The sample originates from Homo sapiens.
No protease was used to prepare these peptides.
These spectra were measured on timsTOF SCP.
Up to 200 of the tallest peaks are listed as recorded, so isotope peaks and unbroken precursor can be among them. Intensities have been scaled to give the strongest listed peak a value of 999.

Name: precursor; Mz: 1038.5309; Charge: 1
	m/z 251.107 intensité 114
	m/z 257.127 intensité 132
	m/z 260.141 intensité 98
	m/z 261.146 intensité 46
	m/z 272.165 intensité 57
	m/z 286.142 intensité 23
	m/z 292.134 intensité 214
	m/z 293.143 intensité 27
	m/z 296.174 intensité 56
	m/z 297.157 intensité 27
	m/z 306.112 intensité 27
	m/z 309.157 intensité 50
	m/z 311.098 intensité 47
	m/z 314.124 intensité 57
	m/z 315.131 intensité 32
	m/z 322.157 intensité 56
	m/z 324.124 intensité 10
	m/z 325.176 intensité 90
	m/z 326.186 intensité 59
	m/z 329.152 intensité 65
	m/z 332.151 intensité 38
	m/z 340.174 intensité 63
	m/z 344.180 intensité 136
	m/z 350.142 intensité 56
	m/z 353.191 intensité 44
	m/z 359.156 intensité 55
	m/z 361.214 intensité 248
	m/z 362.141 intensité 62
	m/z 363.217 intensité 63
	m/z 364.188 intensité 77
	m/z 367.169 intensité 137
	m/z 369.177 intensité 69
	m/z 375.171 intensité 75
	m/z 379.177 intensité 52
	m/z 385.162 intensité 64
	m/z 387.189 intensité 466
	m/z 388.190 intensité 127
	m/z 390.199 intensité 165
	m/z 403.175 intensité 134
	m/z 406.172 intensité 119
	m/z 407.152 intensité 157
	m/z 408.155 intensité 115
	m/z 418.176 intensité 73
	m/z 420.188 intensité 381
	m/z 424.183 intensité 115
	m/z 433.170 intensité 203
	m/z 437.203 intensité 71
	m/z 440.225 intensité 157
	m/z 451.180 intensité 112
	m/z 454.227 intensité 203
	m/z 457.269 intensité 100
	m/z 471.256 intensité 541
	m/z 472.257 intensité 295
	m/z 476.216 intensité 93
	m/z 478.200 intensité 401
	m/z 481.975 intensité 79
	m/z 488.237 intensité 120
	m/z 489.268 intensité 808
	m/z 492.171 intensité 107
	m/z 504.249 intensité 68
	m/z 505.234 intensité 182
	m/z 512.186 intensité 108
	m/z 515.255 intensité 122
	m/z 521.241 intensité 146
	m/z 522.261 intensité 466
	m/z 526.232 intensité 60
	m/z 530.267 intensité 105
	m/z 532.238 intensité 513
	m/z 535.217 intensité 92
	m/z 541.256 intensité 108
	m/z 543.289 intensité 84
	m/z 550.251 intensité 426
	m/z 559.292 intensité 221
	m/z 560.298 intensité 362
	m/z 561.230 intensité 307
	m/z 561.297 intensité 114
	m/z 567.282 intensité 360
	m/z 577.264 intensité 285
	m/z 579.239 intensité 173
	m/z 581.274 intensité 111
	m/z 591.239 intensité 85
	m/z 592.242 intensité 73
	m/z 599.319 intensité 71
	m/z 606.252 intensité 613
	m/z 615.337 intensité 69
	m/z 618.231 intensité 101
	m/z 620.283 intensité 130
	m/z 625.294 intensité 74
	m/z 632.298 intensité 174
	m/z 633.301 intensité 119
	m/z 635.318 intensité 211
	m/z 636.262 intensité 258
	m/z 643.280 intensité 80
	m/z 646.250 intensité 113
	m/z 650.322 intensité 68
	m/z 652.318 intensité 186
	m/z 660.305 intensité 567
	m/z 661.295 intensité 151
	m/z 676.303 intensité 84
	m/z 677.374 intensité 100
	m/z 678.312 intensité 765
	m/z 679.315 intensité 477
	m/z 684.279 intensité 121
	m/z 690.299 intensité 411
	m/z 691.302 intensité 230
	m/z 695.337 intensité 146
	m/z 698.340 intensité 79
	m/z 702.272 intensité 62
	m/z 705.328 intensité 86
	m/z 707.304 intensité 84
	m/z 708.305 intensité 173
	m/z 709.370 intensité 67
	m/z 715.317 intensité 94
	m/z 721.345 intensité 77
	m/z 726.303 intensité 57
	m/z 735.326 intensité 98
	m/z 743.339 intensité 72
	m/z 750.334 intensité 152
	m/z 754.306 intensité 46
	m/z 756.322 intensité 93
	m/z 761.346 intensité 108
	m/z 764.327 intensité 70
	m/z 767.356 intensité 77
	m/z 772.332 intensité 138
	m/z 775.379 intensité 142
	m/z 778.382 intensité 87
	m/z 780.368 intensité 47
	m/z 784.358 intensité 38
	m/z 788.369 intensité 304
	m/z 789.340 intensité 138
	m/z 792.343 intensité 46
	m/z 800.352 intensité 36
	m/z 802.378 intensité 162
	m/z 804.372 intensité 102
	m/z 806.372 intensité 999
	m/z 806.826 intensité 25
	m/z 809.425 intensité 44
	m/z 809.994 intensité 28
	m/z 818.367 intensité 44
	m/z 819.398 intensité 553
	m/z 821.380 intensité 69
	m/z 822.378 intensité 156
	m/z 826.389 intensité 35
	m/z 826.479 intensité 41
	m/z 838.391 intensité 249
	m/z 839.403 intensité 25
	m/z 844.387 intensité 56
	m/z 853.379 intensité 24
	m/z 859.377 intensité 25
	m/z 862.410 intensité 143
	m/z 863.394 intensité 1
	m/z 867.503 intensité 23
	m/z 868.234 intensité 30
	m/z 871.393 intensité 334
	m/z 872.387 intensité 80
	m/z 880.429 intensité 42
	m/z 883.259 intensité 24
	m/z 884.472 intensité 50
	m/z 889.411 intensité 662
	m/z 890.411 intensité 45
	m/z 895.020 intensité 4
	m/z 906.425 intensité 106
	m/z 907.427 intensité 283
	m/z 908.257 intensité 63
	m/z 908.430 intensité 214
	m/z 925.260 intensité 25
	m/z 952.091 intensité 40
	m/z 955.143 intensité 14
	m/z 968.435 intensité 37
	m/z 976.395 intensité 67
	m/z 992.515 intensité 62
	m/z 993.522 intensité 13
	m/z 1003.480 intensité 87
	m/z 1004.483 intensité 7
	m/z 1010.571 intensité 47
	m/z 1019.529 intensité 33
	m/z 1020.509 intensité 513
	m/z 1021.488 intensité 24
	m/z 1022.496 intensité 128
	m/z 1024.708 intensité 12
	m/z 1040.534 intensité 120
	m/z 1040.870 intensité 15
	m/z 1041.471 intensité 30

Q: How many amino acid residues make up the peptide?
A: The peptide has 9 residues.

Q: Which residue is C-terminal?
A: L/I, that is, leucine or isoleucine.

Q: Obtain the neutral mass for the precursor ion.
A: A neutral mass of 1037.524 Da follows from (m/z − 1.00728) × 1.

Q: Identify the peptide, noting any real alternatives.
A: TVADYQQTI [fairly confident]

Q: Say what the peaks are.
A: 806.372 b7+, 489.268 y4+, 678.312 b6+, 889.411 b8-H2O+, 660.305 b6-H2O+, 471.256 y4-H2O+, 532.238 b5-H2O+, 1020.509 precursor-H2O+, 679.315 b6+ isotope, 387.189 b4+, 522.261 a5+, 550.251 b5+, 478.200 ADYQ internal, 420.188 YQQ internal, 788.369 b7-H2O+, 472.257 y4-H2O+ isotope, 907.427 b8+, 838.391 y7+, 361.214 y3+, 908.430 b8+ isotope, 635.318 y5-NH3+, 652.318 y5+, 407.152 DYQ internal, 750.334 y6-NH3+, 661.295 b6-NH3+, 521.241 YQQT internal, 789.340 b7-NH3+, 388.190 b4+ isotope, 535.217 DYQQ internal, 778.382 a7+, 767.356 y6+, 821.380 y7-NH3+, 369.177 b4-H2O+, 650.322 a6+, 272.165 b3+, 350.142 ADY internal, 890.411 b8-H2O+ isotope, 839.403 y7+ isotope, 1021.488 precursor-NH3+, 286.142 VAD internal

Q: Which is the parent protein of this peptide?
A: Dynactin subunit 1 (DCTN1, Q14203), residues 509 to 517.

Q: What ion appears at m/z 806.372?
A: The ion b7+ gives the peak at m/z 806.372; it corresponds to the first 7 residues (TVADYQQ), charge 1+.

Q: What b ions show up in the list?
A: b3, b4, b5, b6, b7 and b8.

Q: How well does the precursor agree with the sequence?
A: The theoretical value, m/z 1038.5102, yields a relative error of +19.9 ppm.